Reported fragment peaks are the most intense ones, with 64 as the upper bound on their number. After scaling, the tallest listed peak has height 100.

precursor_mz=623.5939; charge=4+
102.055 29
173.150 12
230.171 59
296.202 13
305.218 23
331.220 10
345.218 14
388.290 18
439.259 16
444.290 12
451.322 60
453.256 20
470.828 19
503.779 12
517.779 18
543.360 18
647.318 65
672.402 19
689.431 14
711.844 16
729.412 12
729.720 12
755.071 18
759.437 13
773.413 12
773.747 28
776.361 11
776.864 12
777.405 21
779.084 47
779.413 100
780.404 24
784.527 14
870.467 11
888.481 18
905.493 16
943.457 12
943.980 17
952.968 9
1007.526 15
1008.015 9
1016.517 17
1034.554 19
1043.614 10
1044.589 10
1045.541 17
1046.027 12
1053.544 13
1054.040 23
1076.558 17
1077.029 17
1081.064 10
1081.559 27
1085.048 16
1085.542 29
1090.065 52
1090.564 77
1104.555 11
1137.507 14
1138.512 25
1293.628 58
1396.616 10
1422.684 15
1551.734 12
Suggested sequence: (tmtpro)-RVESEESGDEEGK(tmtpro)K(tmtpro)
Match confidence: 0.99
Close rivals: nothing close
Calculated monoisotopic mass: 2490.3383 Da
Share of listed intensity explained: 38%
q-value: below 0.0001
Measured neutral mass: 2490.346 Da
Order taken from the database: R1-E3, S4-E5, S7-D9, G12-K13
What each peak is: 102.055 immonium E, 305.218 intact tag, 345.218 b3++, 451.322 y1, 453.256 b5++, 470.828 y3++, 517.779 b6++, 543.360 b2-NH3, 647.318 b9++, 672.402 b3-NH3, 689.431 b3, 711.844 b10++, 729.412 y8++, 759.437 b4-NH3, 776.361 b11++, 776.864 b11++ isotope, 888.481 b5-NH3, 905.493 b5, 1007.526 y13-NH3++, 1034.554 b6, 1104.555 b7-NH3, 1293.628 b9, 1422.684 b10, 1551.734 b11

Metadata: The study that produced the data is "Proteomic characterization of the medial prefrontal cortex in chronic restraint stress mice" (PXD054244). Sample origin: Mus musculus. Recorded for this sample: material: medial prefrontal cortex. enzyme=trypsin. The spectra were recorded on Orbitrap Fusion Lumos.